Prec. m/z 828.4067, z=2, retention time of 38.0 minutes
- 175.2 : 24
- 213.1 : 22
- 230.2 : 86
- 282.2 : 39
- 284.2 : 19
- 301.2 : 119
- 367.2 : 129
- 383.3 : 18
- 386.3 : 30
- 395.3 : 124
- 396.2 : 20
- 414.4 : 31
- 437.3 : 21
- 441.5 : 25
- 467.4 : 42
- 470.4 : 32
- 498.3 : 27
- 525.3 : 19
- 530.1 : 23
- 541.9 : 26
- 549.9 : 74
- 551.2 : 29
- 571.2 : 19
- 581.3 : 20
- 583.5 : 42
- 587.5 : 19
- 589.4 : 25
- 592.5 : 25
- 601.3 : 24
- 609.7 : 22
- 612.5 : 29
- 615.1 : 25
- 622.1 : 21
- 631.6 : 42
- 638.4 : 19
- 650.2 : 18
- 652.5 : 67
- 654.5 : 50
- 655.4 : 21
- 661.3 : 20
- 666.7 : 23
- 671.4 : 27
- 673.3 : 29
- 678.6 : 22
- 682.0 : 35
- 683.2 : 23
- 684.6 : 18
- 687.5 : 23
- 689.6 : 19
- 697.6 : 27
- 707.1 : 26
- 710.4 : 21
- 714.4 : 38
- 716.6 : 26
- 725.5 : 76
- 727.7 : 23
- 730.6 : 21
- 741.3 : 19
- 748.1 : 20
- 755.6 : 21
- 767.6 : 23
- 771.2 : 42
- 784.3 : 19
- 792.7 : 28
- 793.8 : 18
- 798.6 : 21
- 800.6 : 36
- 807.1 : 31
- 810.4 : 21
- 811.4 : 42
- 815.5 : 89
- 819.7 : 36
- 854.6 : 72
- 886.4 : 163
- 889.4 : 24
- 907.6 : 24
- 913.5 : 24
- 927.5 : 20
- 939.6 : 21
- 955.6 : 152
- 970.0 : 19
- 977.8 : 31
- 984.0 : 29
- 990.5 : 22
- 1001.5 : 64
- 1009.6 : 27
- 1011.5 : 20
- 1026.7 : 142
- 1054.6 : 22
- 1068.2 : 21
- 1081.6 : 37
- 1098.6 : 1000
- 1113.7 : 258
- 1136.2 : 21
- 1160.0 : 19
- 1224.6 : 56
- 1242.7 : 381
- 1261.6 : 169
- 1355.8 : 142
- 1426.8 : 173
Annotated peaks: y1 +R at 175.2; y3 +YV at 437.3; y4 +N at 551.2; y5 +T at 652.5; y6 +Y at 815.5; y7 +A at 886.4; y8 +D at 1001.5; y9 +P at 1098.6; y9^2 at 549.9; y10 +Y at 1261.6; b3 +(pyro)-QVA at 282.2; b4 +L at 395.3; b6 +YP at 655.4; y9-17 at 1081.6; a4 at 367.2; b4 isotope at 396.2
Proposed peptide: (pyro)-QVALYPDAYTNYVR
ID confidence: 0.80
Could also be: (pyro)-QVAIYPDAYTNYVR, 0.20
Measured neutral mass: 1654.799 Da

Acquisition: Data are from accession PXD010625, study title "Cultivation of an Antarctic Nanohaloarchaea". The protein sample was treated with trypsin for digestion. Run on Orbitrap Fusion Lumos. Fragment tolerance: 0.5 m/z.